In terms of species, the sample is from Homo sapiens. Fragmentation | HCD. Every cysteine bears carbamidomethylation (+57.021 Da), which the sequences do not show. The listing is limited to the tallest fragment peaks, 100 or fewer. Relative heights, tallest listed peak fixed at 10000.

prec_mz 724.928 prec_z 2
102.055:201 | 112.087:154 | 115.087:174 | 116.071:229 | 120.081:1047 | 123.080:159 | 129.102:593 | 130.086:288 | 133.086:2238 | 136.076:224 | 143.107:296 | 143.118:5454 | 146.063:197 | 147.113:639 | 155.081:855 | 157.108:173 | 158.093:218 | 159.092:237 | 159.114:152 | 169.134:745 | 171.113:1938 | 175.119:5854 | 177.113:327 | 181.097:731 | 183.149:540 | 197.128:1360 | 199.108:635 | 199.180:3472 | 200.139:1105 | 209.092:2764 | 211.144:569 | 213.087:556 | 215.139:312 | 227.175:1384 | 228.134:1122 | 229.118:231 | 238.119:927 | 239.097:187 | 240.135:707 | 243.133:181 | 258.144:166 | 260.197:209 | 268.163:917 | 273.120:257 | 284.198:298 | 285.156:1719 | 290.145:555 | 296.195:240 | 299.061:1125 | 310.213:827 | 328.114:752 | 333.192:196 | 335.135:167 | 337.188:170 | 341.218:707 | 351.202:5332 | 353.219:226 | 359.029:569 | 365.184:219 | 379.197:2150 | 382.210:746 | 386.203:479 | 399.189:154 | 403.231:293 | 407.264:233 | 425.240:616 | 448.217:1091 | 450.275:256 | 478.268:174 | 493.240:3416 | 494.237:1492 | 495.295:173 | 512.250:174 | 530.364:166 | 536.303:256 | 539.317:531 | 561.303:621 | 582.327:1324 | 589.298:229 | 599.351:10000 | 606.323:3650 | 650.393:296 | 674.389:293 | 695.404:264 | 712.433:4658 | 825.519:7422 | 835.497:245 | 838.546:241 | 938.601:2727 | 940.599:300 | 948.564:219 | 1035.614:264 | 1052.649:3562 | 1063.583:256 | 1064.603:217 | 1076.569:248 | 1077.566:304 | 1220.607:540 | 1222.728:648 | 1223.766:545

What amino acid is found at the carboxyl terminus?
R, arginine.

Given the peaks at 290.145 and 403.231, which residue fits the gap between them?
Observed difference: 113.086. Matching residue: leucine or isoleucine (L/I). Residue mass: 113.084.

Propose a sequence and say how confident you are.
EPGLNILIPVLDR
Confidence in the match: secure
Next best: none

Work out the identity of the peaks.
599.35 (y5); 825.52 (y7); 175.12 (y1); 143.12 (int GL-CO); 712.43 (y6); 606.32 (b6-H2O); 1052.65 (y9); 199.18 (int IL-CO); 493.24 (b5-H2O); 209.09 (b2-H2O); 938.60 (y8); 379.20 (b4-H2O); 171.11 (int GL); 285.16 (int GLN); 227.18 (int IL); 197.13 (int PV); 582.33 (y5-NH3); 228.13 (int LN); 200.14 (int LN-CO); 268.16 (int PGL); 155.08 (int PG); 310.21 (int IPV); 382.21 (int PGLN); 169.13 (int PV-CO); 341.22 (int LNI); 199.11 (a2); 425.24 (int PVLD); 211.14 (int IP); 290.15 (y2); 183.15 (int IP-CO); 386.20 (y3-NH3); 403.23 (y3); 695.40 (y6-NH3); 1035.61 (y9-NH3); 273.12 (y2-NH3); 229.12 (int LD); 158.09 (y1-NH3); 102.06 (a1); 495.30 (int PGLNI); 157.11 (y1-H2O); 112.09 (immonium R-NH3)

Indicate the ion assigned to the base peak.
The peak at m/z 599.351 is assigned to y5, which represents the last 5 residues (PVLDR), charge 1+.

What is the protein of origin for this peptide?
Stomatin-like protein 2, mitochondrial (STOML2, Q9UJZ1), residues 60 to 72.

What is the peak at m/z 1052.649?
The annotation at m/z 1052.649 is y9, which stands for the last 9 residues (NILIPVLDR), charge 1+.

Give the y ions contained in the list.
y1, y2, y3, y5, y6, y7, y8 and y9.